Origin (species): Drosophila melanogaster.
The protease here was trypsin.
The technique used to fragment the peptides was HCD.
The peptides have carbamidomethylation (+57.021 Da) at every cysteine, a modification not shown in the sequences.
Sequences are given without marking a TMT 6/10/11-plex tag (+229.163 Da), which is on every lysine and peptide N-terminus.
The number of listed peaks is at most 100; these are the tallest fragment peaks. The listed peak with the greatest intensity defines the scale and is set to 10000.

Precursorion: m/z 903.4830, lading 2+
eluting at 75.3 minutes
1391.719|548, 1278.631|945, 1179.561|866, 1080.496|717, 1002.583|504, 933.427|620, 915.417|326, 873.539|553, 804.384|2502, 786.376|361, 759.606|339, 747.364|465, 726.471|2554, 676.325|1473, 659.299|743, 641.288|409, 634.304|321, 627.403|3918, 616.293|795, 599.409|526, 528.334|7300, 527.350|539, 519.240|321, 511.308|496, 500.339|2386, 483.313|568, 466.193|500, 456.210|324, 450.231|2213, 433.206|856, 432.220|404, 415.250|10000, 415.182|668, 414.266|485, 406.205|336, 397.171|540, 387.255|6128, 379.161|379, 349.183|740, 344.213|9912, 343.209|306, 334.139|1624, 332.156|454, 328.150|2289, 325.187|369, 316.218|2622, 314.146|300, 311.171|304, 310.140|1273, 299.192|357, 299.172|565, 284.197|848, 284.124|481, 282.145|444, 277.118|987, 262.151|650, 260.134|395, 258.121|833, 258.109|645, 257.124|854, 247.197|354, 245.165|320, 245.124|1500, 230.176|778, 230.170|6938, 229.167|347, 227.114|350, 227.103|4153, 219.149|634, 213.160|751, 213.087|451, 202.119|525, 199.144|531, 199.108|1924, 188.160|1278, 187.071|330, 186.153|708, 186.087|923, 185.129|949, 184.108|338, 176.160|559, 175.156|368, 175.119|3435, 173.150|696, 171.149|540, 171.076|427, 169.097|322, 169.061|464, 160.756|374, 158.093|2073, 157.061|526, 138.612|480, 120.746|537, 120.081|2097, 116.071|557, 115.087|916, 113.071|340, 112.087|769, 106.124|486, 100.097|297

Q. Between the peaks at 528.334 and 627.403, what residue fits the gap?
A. The residue mass of valine (V) is 99.068, which matches the gap of 99.069.

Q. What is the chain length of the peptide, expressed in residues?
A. Its length is 15 residues.

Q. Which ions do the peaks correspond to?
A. imm R-NH3 112.09, imm F 120.08, y1-NH3 158.09, int(EG-H2O) 169.06, int(AP) 169.10, int(VV-CO) 171.15, y1 175.12, int(AI) 185.13, int(EG) 187.07, int(PE-CO) 199.11, int(VV) 199.14, int(IV) 213.16, int(PE) 227.10, cleaved tag 230.17, y2-NH3 245.12, int(EGA) 258.11, y2 262.15, int(FE) 277.12, int(AIV) 284.20, int(PET-H2O) 310.14, a1 316.22, int(PET) 328.15, y3-NH3 332.16, int(FEG) 334.14, b1 344.21, y3 349.18, a2 387.26, int(PETS) 415.18, b2 415.25, y4-H2O 432.22, y4-NH3 433.21, y4 450.23, a3 500.34, b3-NH3 511.31, b3 528.33, a4 599.41, b4 627.40, y6-NH3 659.30, y6 676.33, b5 726.47, y7 747.36, y8-H2O 786.38, y8 804.38, b6 873.54, y9-H2O 915.42, y9 933.43, b7 1002.58, y10 1080.50, y11 1179.56, y12 1278.63, y13 1391.72

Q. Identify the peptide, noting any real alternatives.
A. NAIVVFEGAPETSSR
Est. probability: 99%

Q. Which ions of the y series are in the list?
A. y1, y2, y3, y4, y6, y7, y8, y9, y10, y11, y12 and y13.

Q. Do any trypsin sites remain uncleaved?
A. Zero missed sites.